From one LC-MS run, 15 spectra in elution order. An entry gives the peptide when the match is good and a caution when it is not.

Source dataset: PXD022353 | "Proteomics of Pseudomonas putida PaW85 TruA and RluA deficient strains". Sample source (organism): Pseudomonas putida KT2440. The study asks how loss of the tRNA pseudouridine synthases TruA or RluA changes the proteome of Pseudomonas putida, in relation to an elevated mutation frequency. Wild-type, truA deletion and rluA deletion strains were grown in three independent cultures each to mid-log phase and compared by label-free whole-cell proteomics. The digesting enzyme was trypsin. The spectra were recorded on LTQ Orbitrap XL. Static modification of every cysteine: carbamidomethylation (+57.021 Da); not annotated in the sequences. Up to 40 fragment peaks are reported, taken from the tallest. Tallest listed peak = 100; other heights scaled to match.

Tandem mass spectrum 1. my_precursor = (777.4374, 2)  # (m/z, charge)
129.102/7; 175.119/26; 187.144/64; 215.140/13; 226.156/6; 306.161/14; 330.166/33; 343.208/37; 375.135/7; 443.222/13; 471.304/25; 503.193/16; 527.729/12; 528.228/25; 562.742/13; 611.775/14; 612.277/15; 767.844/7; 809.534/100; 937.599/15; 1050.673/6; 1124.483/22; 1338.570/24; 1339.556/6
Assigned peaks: 175.12 (y1 +R), 343.21 (y3 +PA), 471.30 (y4 +K), 809.53 (y7 +PLK), 937.60 (y8 +Q), 1050.67 (y9 +L), 375.14 (b3 +MNE), 503.19 (b4 +Q), 226.16 (int(KP))
What it could be:
  MNEQLQPLKKPAR with an M+1 precursor (strong, 95%)
  MNEQLQPLKKAPR with an M+1 precursor (very weak, 5%)
The fragments do not clearly separate these candidates.
Mods: none
Elemental formula: C67H117N21O19S
Theoretical neutral mass: 1551.8555 Da
Precursor neutral mass: 1552.860 Da (M+1 peak)

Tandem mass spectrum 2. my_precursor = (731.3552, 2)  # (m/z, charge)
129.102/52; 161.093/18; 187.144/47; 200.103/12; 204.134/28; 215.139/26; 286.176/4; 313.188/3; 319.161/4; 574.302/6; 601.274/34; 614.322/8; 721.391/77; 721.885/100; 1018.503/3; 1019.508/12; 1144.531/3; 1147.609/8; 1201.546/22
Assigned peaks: 161.09 (y2 +AA), 614.32 (b5), 1144.53 (b10), 1201.55 (b11 +G), 601.27 (b11++)
What it could be:
  RQSLETEDGQGVAA with an M+1 precursor (strong, 85%)
Mods: none
Elemental formula: C58H97N19O25
Theoretical neutral mass: 1459.6903 Da
Precursor neutral mass: 1460.696 Da (M+1 peak)

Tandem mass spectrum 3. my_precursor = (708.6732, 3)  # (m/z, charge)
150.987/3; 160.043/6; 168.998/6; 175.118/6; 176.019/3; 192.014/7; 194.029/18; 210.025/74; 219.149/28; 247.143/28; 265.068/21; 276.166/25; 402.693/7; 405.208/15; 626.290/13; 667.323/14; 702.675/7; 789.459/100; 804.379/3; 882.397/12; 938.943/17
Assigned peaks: 667.32 (y7), 804.38 (y8 +H), 402.69 (y8++), 882.40 (y16++), 938.94 (y17++ +L), 626.29 (y17+++), 247.14 (b2 +VF), 219.15 (a2), 702.68 (prec-NH3+++)
What it could be:
  VFLCEKDDLAQHTSSASSK with an M+1 precursor (weak, 60%)
Precursor neutral mass: 2122.998 Da (M+1 peak)

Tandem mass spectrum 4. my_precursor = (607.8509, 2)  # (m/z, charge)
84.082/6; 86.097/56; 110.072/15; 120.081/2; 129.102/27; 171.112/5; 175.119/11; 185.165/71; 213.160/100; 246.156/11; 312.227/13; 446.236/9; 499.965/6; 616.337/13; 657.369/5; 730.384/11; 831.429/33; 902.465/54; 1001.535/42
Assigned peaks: 175.12 (y1 +R), 246.16 (y2 +A), 446.24 (y4 +AE), 616.34 (y6 +GI), 730.38 (y7 +N), 831.43 (y8 +T), 902.47 (y9 +A), 1001.54 (y10 +V), 213.16 (b2 +VL), 312.23 (b3 +V), 185.17 (a2), 171.11 (int(VA)), 86.10 (imm(L/I))
What it could be:
  VLVATNGIAEAR with an M+1 precursor (very strong, 99%)
Mods: none
Elemental formula: C52H92N16O17
Theoretical neutral mass: 1212.6826 Da
Precursor neutral mass: 1213.687 Da (M+1 peak)

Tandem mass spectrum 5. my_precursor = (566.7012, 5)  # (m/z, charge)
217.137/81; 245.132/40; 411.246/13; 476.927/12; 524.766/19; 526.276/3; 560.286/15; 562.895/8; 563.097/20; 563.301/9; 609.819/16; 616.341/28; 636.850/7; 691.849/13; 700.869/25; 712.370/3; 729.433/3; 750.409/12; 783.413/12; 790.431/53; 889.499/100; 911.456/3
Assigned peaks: 411.25 (y3 +HVR), 526.28 (y4 +D), 712.37 (y6 +SV), 783.41 (y7 +A), 911.46 (y8 +Q), 524.77 (y9++ +H), 560.29 (y10++ +A), 609.82 (y11++ +V), 476.93 (y13+++ +PL), 700.87 (b13++), 691.85 (b13-H2O++), 562.90 (prec-H2O^5), 563.10 (prec-NH3^5), 563.30 (prec-NH3^5 iso1)
What it could be:
  EMEKIVEAIKGGDPLVAHQASVDHVR with an M+1 precursor (strong, 90%)
Mods: none
Elemental formula: C122H202N36O39S
Theoretical neutral mass: 2827.4651 Da
Precursor neutral mass: 2828.470 Da (M+1 peak)

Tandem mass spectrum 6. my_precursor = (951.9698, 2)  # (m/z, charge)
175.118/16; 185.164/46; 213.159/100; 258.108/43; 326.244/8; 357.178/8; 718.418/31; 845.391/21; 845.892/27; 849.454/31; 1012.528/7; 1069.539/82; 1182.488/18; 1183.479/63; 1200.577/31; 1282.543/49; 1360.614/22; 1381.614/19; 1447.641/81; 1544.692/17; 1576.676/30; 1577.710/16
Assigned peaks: 175.12 (y1 +R), 718.42 (y7), 849.45 (y8 +M), 1012.53 (y9 +Y), 1069.54 (y10 +G), 1200.58 (y11 +M), 1360.61 (y12 +C), 1447.64 (y13 +S), 1576.68 (y14 +E), 845.39 (y15++ +L), 213.16 (b2 +VL), 326.24 (b3 +L), 185.16 (a2), 845.89 (y15++ iso1)
What it could be:
  VLLESCMGYMSTLGGKR with an M+1 precursor (very strong, 99%)
Mods: only the fixed ones
Elemental formula: C80H136N22O25S3
Theoretical neutral mass: 1900.9209 Da
Precursor neutral mass: 1901.925 Da (M+1 peak)

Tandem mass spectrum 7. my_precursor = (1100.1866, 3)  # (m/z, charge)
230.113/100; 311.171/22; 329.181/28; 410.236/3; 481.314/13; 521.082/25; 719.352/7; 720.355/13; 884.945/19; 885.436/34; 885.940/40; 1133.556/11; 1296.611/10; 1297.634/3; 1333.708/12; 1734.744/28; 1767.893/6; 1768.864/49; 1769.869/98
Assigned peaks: 230.11 (y3 +PGG), 329.18 (y4 +V), 1133.56 (b11), 1296.61 (b12 +Y), 1734.74 (b15 +CYD), 311.17 (y4-H2O), 1333.71 (y14-NH3)
What it could be:
  RYGAEGEGLSLYCYDPDGNQVELKGPVVPGG with an M+2 precursor (very weak, 35%)
  RYGAEGEGLSLYCYDPDGN(deam)QVELKGPVVPGG with an M+1 precursor (very weak, 20%)
Either deamidation, or the instrument picked a heavier isotope.
Precursor neutral mass: 3297.538 Da (M+2 peak)

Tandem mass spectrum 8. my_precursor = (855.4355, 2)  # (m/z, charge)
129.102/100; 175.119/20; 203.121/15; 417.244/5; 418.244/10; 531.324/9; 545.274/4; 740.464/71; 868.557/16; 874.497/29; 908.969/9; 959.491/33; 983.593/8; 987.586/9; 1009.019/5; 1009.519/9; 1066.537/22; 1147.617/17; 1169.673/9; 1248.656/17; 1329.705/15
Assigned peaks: 175.12 (y1 +R), 418.24 (y4 +ATA), 531.32 (y5 +I), 874.50 (y8 +ETI), 987.59 (y9 +I), 1147.62 (y10 +C), 1248.66 (y11 +T), 203.12 (a2)
What it could be:
  VMTETCIETIIATAR with an M+1 precursor (very strong, 99%)
Mods: only the fixed ones
Elemental formula: C71H125N19O25S2
Theoretical neutral mass: 1707.8535 Da
Precursor neutral mass: 1708.856 Da (M+1 peak)

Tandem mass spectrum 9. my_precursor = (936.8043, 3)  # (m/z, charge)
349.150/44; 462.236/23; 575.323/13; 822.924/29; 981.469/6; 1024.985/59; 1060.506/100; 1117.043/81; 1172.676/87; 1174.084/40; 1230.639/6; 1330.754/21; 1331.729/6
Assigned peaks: 822.92 (y13++), 981.47 (y16++ +SDD), 1024.99 (y17++ +S), 1060.51 (y18++ +A), 1117.04 (y19++ +I), 349.15 (b3 +GYQ), 462.24 (b4 +L), 575.32 (b5 +L)
What it could be:
  GYQLLIASSDDQPDSERQLQQLFR with an M+1 precursor (strong, 90%)
Mods: none
Elemental formula: C121H191N35O42
Theoretical neutral mass: 2806.3886 Da
Precursor neutral mass: 2807.391 Da (M+1 peak)

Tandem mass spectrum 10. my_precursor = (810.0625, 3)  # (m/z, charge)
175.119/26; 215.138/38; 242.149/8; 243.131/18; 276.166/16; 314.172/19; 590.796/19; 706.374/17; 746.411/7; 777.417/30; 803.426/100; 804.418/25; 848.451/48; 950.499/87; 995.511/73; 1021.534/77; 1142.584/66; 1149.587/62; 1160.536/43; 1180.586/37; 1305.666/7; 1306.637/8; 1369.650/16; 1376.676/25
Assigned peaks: 175.12 (y1 +R), 276.17 (y2 +T), 746.41 (y6), 803.43 (y7 +G), 950.50 (y8 +F), 1021.53 (y9 +A), 1149.59 (y10 +Q), 242.15 (b2 +QL), 215.14 (int(IT)), 314.17 (int(LEA))
What it could be:
  QLEAYADDTASIQAFGEEVITR with an M+1 precursor (strong, 90%)
Mods: none
Elemental formula: C105H163N27O39
Theoretical neutral mass: 2426.1601 Da
Precursor neutral mass: 2427.166 Da (M+1 peak)

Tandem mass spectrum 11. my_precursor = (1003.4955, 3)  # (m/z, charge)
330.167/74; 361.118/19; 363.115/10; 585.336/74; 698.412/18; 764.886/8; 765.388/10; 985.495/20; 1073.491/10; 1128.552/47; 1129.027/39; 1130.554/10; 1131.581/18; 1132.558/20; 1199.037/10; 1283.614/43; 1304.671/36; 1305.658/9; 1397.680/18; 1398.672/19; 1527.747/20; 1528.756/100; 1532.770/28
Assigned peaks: 585.34 (y5), 698.41 (y6 +L), 1128.55 (y21++), 1283.61 (y23++ +FY), 1397.68 (y25++ +DI), 330.17 (b3 +TID)
What it could be:
  TIDIFYGSGTQAHN(deam)TDFIEQALPAIER (very weak, 30%)
  TIDIFYGSGTQAHNTDFIEQ(deam)ALPAIER (very weak, 15%)
  TIDIFYGSGTQ(deam)AHNTDFIEQALPAIER (very weak, 15%)
These differ only in where the modification sits.
Precursor neutral mass: 3007.465 Da

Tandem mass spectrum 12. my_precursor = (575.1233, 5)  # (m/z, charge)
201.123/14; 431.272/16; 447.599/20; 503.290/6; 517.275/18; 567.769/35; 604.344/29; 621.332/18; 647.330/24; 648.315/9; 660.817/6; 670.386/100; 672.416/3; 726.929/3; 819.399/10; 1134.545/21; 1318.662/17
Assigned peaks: 431.27 (y4), 672.42 (y6 +LQ), 670.39 (y13++), 726.93 (y14++ +I), 819.40 (b7), 1134.55 (b10 +VTD), 567.77 (b10++), 1318.66 (b12 +LA), 201.12 (int(VT))
What it could be:
  VASREEFVTDLAVIPEGATLVLQAGKR with an M+2 precursor (moderate, 75%)
  VASREEFVTDIAVIPEGATLVLQAGKR with an M+2 precursor (very weak, 15%)
Mass alone cannot separate the I and L versions.
Precursor neutral mass: 2870.580 Da (M+2 peak)

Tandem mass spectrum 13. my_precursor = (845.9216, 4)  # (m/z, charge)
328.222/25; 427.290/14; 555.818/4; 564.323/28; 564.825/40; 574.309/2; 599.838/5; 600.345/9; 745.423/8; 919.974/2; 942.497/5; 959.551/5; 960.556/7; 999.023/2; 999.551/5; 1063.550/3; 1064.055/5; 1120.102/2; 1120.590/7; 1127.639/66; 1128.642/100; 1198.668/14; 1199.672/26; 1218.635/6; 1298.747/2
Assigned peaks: 942.50 (y17++), 999.02 (y18++ +I), 1063.55 (y19++ +E), 1120.10 (y20++ +I), 1064.06 (y19++ iso1)
What it could be:
  GVITYCNDAFIEISGFTREELTGAPHNLVR with an M+1 precursor (weak, 45%)
  GVITYCN(deam)DAFIEISGFTREELTGAPHNLVR (very weak, 15%)
Either deamidation, or the instrument picked a heavier isotope.
Precursor neutral mass: 3379.657 Da (M+1 peak)

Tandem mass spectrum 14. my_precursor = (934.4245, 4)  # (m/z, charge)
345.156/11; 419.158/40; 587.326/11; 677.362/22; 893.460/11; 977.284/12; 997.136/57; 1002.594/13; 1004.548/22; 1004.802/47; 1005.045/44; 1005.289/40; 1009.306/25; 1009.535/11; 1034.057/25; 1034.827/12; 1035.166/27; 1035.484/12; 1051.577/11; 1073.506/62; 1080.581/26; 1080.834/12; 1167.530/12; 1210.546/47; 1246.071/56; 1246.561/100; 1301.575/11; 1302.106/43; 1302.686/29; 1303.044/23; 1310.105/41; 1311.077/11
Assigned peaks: 677.36 (y6), 1210.55 (y21++), 1246.07 (y22++ +A), 1310.11 (y23++ +Q), 419.16 (b4), 1301.58 (y23-NH3++)
What it could be:
  SMEAVSYYAIQASCDLADERGAYETFQGSLWSK with an M+1 precursor (very weak, 30%)
  SMEAVSYYAIQASCDLADERGAYQTFEGSLWSK with an M+1 precursor (very weak, 30%)
The fragments do not clearly separate these candidates.
Precursor neutral mass: 3733.669 Da (M+1 peak)

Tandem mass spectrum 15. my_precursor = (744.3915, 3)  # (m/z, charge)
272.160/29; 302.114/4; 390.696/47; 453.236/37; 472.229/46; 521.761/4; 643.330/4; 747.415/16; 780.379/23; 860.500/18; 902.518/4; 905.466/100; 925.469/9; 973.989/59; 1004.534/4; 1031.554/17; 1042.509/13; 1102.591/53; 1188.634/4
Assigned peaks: 905.47 (y8), 453.24 (y8++), 1004.53 (y9 +V), 925.47 (y16++), 973.99 (y17++ +P), 643.33 (int(PPMFGL))
What it could be:
  LGIPPMFGLHYVPGLMNAFR with an M+1 precursor (weak, 60%)
Precursor neutral mass: 2230.153 Da (M+1 peak)